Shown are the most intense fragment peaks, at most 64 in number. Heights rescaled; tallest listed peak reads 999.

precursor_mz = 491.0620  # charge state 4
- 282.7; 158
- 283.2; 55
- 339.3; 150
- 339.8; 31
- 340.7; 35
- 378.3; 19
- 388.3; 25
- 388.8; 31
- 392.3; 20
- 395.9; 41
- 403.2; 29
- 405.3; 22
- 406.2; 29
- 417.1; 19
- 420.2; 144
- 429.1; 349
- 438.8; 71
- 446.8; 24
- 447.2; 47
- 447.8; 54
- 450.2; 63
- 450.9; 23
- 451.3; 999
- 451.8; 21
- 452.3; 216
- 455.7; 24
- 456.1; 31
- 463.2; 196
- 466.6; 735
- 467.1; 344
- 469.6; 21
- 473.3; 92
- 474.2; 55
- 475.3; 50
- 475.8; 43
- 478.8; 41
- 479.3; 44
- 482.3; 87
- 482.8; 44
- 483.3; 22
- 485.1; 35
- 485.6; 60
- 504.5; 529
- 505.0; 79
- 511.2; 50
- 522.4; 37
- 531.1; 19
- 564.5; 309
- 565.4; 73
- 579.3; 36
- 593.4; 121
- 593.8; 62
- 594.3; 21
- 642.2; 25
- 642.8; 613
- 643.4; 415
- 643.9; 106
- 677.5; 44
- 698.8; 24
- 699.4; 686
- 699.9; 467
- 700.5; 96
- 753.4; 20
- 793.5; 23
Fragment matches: y2++ = 282.7 | y3++ = 339.3 | y1 = 451.3 | y6-NH3++ or y6-H2O++ = 473.3 | y6++ = 482.3 | y2 = 564.5 | y2 M+1 = 565.4 | b5++ = 593.4 | b6++ = 642.8 | y3 = 677.5 | b7++ = 699.4
Interpretation: [+304.2071]-FK[+304.2071]DDAVLLK[+304.2071]
Confidence in the match: 98%
Modified residues: a TMTpro tag on the N-terminus, a TMTpro tag on K2 and a TMTpro tag on K9 | Formula: C73[13C]21H156N14[15N]6O23 | Calculated monoisotopic mass: 1960.2179 Da | Mass error: +0.5 ppm | Explained intensity: 39% | Cleavages seen: 5 of 8

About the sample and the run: The sample is from Streptomyces formicae. Sample details: material: whole-cell biomass; medium: SFM agar; time: 5 days growth. Cleavage enzyme: trypsin. Instrument used: Orbitrap Eclipse. Fragmentation used: CID. Fragment masses are of low resolution, good to about 0.5 m/z.